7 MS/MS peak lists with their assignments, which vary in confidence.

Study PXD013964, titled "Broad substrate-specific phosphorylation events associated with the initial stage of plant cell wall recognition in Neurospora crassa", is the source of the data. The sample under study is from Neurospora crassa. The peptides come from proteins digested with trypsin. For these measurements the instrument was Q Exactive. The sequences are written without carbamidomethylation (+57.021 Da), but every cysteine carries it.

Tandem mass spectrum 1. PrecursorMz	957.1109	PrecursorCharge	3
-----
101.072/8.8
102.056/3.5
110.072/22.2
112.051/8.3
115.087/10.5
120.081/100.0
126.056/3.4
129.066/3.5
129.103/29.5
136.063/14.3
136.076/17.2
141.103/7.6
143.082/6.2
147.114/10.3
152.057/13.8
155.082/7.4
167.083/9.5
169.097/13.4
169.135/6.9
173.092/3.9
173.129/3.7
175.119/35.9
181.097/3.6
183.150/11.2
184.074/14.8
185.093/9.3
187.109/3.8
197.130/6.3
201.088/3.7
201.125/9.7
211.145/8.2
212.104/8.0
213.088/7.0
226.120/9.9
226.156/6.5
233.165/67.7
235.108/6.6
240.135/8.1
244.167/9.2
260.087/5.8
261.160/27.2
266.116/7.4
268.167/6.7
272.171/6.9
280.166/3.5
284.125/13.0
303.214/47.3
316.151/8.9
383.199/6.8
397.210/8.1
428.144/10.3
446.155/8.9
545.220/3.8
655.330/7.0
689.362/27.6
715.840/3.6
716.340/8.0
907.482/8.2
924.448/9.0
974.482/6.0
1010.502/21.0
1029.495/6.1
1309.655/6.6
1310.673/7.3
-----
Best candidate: IFSGDADVVDLTASS(+79.97)PTTPSHPSSDKR selected as M+2
Certainty: low, 40%
Not ruled out: IFSGDADVVDLTAS(+79.97)SPTTPSHPSSDKR selected as M+2 [very low, 10%]; IFS(+79.97)GDADVVDLTASSPTTPSHPSSDKR selected as M+2 [very low, 5%]; none of these [low, 45%]
Fragment annotation under the best match:
mz,ion
110.072,imm(H)
120.081,imm(F)
155.082,int. TA-H2O
167.083,int. PS-H2O
173.092,int. TA
175.119,y1
185.093,int. PS
233.165,a2
235.108,int. FS
260.087,int. SGD
261.160,b2
303.214,y2
397.210,int. PTTP
655.330,y12++
689.362,y6
1010.502,y9
1309.655,y12

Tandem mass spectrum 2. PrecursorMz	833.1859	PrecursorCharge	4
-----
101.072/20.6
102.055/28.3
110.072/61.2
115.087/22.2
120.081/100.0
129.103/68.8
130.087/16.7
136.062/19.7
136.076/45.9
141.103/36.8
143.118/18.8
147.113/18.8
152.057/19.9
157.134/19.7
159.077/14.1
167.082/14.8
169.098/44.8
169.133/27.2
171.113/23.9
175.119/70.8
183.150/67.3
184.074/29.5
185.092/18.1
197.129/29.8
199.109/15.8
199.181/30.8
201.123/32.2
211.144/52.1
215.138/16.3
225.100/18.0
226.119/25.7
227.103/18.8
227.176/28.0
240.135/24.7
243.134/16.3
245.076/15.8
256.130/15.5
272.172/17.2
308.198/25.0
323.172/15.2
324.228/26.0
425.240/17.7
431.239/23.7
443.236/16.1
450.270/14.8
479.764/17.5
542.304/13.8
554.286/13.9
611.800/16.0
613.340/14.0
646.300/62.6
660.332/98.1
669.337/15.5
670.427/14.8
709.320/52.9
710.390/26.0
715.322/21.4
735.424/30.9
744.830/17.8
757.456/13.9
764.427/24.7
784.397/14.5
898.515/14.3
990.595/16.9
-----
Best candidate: LLPLPVIDEPPLAAIESAAPPQGPKS(+79.97)PMNER selected as M+2
Certainty: high, 90%
Not ruled out: none close
Backbone bonds with an ion: 7 of 30
Fragment annotation:
mz,ion
101.072,imm(Q)
102.055,imm(E)
175.119,y1
199.181,a2
227.176,b2
240.135,int. AAP
308.198,int. PLP
323.172,int. PPQ
324.228,b3
425.240,int. PVID
450.270,int. PPLAA
554.286,int. PVIDE
611.800,y11-H3PO4++
646.300,y5
660.332,y12-H3PO4++
709.320,y12++
715.322,y6-H3PO4
744.830,y13++
990.595,b9

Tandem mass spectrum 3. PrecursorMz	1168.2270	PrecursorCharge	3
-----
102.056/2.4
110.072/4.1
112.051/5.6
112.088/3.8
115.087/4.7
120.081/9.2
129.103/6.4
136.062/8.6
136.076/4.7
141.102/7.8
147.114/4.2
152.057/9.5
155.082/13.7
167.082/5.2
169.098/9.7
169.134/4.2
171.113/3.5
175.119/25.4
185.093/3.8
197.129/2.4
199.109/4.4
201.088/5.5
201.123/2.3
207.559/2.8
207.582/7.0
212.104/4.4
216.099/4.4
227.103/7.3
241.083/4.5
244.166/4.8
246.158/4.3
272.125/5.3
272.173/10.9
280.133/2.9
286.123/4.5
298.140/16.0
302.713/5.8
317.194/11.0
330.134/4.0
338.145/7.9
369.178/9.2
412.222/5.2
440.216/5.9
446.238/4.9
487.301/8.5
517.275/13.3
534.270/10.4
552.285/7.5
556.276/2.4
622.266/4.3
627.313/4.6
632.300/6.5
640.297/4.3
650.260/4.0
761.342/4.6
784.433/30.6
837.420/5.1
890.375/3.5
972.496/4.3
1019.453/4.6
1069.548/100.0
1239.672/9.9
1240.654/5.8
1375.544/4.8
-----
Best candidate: NGT(+79.97)TPVPTSGAAAAP(+15.99)NGTGAGSNTLAVPGMPAEAIQR selected as M+2
Certainty: very low, 35%
Not ruled out: NGT(+79.97)TPVP(+15.99)TSGAAAAPNGTGAGSNTLAVPGMPAEAIQR selected as M+2 [very low, 15%]; NGTT(+79.97)PVPTSGAAAAPNGTGAGSNTLAVPGM(+15.99)PAEAIQR selected as M+2 [very low, 5%]; none of these [low, 45%]
Fragment annotation under the best match:
mz,ion
102.056,imm(E)
112.088,imm(R-NH3)
175.119,y1
216.099,int. SGA
272.125,int. AEA
286.123,int. PGM
298.140,int. PAE
369.178,int. PAEA
487.301,y4
552.285,b6-H3PO4
622.266,a6
650.260,b6
784.433,y7
837.420,b9-H3PO4
972.496,y9
1069.548,y10

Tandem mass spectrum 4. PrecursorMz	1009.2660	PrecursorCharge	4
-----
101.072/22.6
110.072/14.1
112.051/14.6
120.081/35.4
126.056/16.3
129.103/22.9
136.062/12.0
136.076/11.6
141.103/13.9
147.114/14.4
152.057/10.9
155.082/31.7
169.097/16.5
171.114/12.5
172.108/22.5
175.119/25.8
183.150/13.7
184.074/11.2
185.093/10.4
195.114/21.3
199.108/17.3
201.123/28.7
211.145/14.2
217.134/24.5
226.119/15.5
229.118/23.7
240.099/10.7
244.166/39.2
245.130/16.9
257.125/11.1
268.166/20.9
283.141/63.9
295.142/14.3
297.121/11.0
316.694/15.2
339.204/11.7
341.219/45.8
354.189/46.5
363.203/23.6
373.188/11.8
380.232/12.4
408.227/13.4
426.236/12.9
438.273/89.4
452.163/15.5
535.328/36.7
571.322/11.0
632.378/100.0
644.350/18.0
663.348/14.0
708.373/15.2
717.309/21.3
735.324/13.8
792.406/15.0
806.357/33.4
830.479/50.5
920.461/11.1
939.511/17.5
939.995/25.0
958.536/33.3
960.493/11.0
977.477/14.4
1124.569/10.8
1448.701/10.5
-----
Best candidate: RNT(+79.97)PSVAPLTSPFPGQPGIASPPPAGPFQQGAPTPPPPPK selected as M+1
Certainty: moderate, 80%
Not ruled out: none of these [very low, 20%]
Fragment annotation:
mz,ion
101.072,imm(Q)
120.081,imm(F)
129.103,y1-H2O
141.103,int. AP-CO
147.114,y1
155.082,int. PG
169.097,int. AP
171.114,y3++
183.150,int. PL-CO
185.093,int. PS
195.114,int. PP
199.108,int. PT
211.145,int. PL
217.134,int. PF-CO
226.119,int. QP
244.166,y2
245.130,int. PF
257.125,int. QQ
268.166,y5++
283.141,int. PGQ
316.694,y6++
339.204,int. PGIA
341.219,y3
354.189,b3-H3PO4
363.203,int. PPPA
373.188,int. PFQ
426.236,int. PGIAS
438.273,y4
452.163,b3
535.328,y5
632.378,y6
708.373,b7-H3PO4
717.309,b6-H2O
735.324,b6
806.357,b7
830.479,y8
939.511,y19++
958.536,y10
1448.701,b13

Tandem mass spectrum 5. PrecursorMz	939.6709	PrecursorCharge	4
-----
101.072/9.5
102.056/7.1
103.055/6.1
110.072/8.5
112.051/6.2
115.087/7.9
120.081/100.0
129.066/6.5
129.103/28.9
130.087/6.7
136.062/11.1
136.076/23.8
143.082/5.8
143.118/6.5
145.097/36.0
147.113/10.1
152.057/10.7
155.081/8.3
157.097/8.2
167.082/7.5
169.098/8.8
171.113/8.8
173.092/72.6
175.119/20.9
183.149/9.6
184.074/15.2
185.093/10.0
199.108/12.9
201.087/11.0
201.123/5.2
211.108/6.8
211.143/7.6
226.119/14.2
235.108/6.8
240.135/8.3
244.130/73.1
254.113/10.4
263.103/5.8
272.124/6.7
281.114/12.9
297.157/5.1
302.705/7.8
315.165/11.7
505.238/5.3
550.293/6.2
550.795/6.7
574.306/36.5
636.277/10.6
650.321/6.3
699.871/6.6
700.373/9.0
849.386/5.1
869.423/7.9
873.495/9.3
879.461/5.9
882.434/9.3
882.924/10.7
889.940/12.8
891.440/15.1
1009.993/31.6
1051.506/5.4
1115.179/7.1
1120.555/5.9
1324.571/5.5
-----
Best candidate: TAAAPSSYYSAQGYHT(+79.97)PPRGQPSSSLYNVMSNER selected as M+1
Certainty: low, 55%
Not ruled out: TAAAPSS(+79.97)YYSAQGYHTPPRGQPSSSLYNVMSNER selected as M+1 [very low, 5%]; TAAAPS(+79.97)SYYSAQGYHTPPRGQPSSSLYNVMSNER selected as M+1 [very low, 5%]; TAAAPSSYYSAQGY(+79.97)HTPPRGQPSSSLYNVMSNER selected as M+1 [very low, 5%]; none of these [very low, 30%]
Fragment annotation under the best match:
mz,ion
101.072,imm(Q)
102.056,imm(E)
110.072,imm(H)
136.076,imm(Y)
145.097,a2
155.081,b2-H2O
173.092,b2
175.119,y1
226.119,b3-H2O
240.135,int. AAP
244.130,b3
254.113,int. PSS-H2O
272.124,int. PSS
297.157,b4-H2O
315.165,b4
505.238,y4
636.277,y5
849.386,y7
1009.993,y18++
1051.506,y19-H3PO4++

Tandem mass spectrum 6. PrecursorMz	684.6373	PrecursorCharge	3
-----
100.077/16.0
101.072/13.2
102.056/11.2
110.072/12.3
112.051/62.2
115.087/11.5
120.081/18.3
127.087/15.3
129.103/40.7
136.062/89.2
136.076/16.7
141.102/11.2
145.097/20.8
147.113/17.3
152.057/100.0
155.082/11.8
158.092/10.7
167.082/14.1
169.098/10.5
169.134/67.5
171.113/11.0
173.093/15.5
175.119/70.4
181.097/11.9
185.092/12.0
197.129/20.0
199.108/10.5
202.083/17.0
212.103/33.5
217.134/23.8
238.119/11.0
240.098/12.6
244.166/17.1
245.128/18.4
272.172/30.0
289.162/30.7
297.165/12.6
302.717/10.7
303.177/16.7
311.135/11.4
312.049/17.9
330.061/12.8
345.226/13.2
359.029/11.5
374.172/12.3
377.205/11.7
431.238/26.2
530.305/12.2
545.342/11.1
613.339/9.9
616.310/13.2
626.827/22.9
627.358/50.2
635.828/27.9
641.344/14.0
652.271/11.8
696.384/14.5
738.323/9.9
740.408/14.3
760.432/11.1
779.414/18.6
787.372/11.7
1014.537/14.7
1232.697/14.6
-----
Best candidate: RAGADGLVGS(+79.97)GNEGGGGSNGGPK selected as M+1
Certainty: high, 85%
Not ruled out: none of these [very low, 15%]
Backbone bonds with an ion: 6 of 22
Fragment annotation:
mz,ion
102.056,imm(E)
129.103,y1-H2O
147.113,y1
244.166,y2
616.310,y7
641.344,b7
652.271,b14-H2O++
740.408,b8
779.414,b9-H2O
787.372,y10

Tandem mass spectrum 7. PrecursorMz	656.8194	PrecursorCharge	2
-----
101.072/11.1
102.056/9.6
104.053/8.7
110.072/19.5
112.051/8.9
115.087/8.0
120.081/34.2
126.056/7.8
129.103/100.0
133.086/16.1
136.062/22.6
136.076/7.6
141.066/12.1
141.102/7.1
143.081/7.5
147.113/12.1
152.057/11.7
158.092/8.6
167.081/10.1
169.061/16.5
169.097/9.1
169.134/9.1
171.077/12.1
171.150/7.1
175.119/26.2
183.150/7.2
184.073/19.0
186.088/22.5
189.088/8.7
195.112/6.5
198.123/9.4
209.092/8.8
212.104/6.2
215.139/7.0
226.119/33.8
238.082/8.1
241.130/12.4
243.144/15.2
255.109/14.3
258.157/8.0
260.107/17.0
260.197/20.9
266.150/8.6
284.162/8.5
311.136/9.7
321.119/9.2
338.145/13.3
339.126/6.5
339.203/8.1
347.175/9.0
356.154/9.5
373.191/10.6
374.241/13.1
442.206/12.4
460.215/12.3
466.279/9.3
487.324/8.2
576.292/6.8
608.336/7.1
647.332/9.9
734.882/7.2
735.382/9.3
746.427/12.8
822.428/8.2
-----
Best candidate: ANS(+79.97)TIMQLNKI
Certainty: high, 85%
Not ruled out: ANST(+79.97)IMQLNKI [very low, 15%]
Precursor mass error: -1.2 ppm | Backbone bonds with an ion: 5 of 10 | Peptide ends: one end was not made by the enzyme
Fragment annotation under the best match:
mz,ion
101.072,imm(Q)
104.053,imm(M)
158.092,a2
169.061,b2-NH3
186.088,b2
255.109,b3-H3PO4
260.197,y2
356.154,b4-H3PO4
374.241,y3
487.324,y4
746.427,y6